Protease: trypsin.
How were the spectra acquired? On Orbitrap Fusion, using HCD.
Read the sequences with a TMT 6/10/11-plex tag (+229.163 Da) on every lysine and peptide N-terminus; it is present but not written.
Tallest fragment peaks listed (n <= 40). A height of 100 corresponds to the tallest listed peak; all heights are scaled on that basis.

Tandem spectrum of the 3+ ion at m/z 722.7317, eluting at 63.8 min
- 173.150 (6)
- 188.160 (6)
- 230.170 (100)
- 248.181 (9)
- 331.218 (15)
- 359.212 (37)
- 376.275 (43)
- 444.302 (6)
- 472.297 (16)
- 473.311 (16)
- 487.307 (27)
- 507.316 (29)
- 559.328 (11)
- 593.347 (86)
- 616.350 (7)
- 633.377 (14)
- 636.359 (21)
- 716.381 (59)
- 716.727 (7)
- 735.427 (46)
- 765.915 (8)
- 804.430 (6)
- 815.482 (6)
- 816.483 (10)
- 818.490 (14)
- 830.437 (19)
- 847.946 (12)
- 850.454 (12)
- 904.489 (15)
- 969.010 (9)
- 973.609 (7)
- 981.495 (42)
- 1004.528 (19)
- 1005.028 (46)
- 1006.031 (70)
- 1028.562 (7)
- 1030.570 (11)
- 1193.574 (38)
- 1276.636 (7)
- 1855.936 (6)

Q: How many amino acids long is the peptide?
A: Peptide length = 13 residues.

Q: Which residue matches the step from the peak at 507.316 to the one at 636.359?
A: Measured gap 129.043 versus residue mass 129.043: a match to glutamate (E).

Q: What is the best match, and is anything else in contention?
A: ELSGKPDMDVEMK
Confidence: very high, 99%

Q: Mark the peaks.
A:
m/z 230.170: whole tag
m/z 331.218: a1
m/z 359.212: b1
m/z 376.275: y1
m/z 444.302: a2
m/z 472.297: b2
m/z 487.307: b5²⁺
m/z 507.316: y2
m/z 559.328: b3
m/z 593.347: b7²⁺
m/z 616.350: b4
m/z 636.359: y3
m/z 716.381: b9²⁺
m/z 716.727: precursor-H2O³⁺
m/z 735.427: y4
m/z 765.915: b10²⁺
m/z 804.430: y10²⁺
m/z 830.437: b11²⁺
m/z 847.946: y11²⁺
m/z 850.454: y5
m/z 904.489: y12²⁺
m/z 973.609: b5
m/z 981.495: y6
m/z 1193.574: y8

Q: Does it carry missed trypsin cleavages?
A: There are none.

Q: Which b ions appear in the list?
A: b1, b2, b3, b4, b5, b7, b9, b10 and b11.

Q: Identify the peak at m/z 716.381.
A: The peak at m/z 716.381 belongs to b9²⁺, i.e. the first 9 residues (ELSGKPDMD), charge 2+.

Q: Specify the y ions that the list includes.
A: y1, y2, y3, y4, y5, y6, y8, y10, y11 and y12.